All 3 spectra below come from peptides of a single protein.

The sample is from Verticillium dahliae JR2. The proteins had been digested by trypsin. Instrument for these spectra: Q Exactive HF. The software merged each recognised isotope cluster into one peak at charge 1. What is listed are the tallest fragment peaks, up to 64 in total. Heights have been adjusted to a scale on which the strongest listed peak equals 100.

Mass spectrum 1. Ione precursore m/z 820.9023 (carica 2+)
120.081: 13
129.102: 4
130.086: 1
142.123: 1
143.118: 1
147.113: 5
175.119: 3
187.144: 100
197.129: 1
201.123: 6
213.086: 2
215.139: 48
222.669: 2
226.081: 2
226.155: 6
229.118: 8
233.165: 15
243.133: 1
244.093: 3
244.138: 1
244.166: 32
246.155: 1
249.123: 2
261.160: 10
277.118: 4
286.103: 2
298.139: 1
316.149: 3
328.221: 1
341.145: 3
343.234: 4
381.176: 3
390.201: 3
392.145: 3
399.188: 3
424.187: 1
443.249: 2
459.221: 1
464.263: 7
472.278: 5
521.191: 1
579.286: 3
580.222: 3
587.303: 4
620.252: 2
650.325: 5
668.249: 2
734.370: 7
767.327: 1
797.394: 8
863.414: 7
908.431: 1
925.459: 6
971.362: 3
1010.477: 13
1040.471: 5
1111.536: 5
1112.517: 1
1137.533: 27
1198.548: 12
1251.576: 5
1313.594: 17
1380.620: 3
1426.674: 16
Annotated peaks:
147.113: y1
244.166: y2
343.234: y3
472.278: y4
587.303: y5
734.370: y6
863.414: y7
1010.477: y8
1111.536: y9
1198.548: y10
1313.594: y11
1426.674: y12
215.139: b2
328.221: b3
443.249: b4
129.102: y1-H2O
130.086: y1-NH3
226.155: y2-H2O
197.129: b2-H2O
187.144: a2
201.123: int. ID-CO
229.118: int. ID
249.123: int. TF
277.118: int. FE
298.139: int. IDS-H2O
316.149: int. IDS
392.145: int. EFD
424.187: int. FEF
521.191: int. EFDE
120.081: imm. F
Best match: TIIDSTFEFDEVPK [very strong, 99%]

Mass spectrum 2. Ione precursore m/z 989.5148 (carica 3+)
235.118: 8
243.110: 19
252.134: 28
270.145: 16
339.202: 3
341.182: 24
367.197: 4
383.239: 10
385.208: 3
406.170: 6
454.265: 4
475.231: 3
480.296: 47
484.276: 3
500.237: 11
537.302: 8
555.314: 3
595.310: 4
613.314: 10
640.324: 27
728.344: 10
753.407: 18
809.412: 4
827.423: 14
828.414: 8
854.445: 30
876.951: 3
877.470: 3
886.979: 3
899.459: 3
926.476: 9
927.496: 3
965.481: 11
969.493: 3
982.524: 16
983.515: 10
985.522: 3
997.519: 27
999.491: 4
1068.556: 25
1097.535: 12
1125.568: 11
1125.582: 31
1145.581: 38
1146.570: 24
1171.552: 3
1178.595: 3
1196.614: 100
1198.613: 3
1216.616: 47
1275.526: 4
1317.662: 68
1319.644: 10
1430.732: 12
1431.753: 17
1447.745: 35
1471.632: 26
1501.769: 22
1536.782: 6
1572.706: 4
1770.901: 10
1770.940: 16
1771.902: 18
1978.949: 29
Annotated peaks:
383.239: y3
480.296: y4
640.324: y5
753.407: y6
854.445: y7
982.524: y8
1145.581: y9
1216.616: y10
1317.662: y11
1430.732: y12
1501.769: y13
1770.901: y16
985.522: y19++
385.208: b4
484.276: b5
827.423: b8
926.476: b9
997.519: b10
1068.556: b11
1125.582: b12
1196.614: b13
1536.782: b17
965.481: y8-NH3
1198.613: y10-H2O
876.951: y16-H2O++
367.197: b4-H2O
809.412: b8-H2O
1178.595: b13-H2O
1447.745: b16-H2O
983.515: parent-H2O+++
235.118: int. PH
252.134: int. APT-H2O
270.145: int. APT
341.182: int. APTA
454.265: int. PTAAL
500.237: int. PTSVD
555.314: int. PTAALT
613.314: int. PTSVDI
1771.902: y16 isotope
Best match: VPTSVDIDVAAGAPTAALTAYQTIC(+57.02)PHVK [very strong, 98%]

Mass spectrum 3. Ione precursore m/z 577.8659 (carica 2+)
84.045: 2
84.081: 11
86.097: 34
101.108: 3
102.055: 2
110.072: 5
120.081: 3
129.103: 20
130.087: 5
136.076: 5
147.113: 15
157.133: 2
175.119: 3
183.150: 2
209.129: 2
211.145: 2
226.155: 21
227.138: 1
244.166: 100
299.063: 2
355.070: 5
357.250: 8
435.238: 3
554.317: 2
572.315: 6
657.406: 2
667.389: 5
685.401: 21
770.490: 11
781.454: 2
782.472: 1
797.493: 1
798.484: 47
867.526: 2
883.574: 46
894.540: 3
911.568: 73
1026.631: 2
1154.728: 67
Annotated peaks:
147.113: y1
244.166: y2
357.250: y3
572.315: b5
685.401: b6
798.484: b7
911.568: b8
129.103: y1-H2O
130.087: y1-NH3
226.155: y2-H2O
227.138: y2-NH3
867.526: y8-H2O
667.389: b6-H2O
781.454: b7-NH3
894.540: b8-NH3
657.406: a6
770.490: a7
883.574: a8
1154.728: parent
183.150: int. LP-CO
211.145: int. LP
84.045: imm. Q-NH3
84.081: imm. K-NH3
86.097: imm. L/I
101.108: imm. K
Best match: RLSQSLLLPK [very strong, 99%]

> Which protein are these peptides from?
Enoyl reductase (ER) domain-containing protein (BJF96_g7692, A0A2J8BW76).

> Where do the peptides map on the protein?
VPTSVDIDVAAGAPTAALTAYQTICPHVK (124-152), RLSQSLLLPK (262-271), TIIDSTFEFDEVPK (306-319).

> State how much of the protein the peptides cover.
The protein has 344 residues and they cover 53 of them (15%).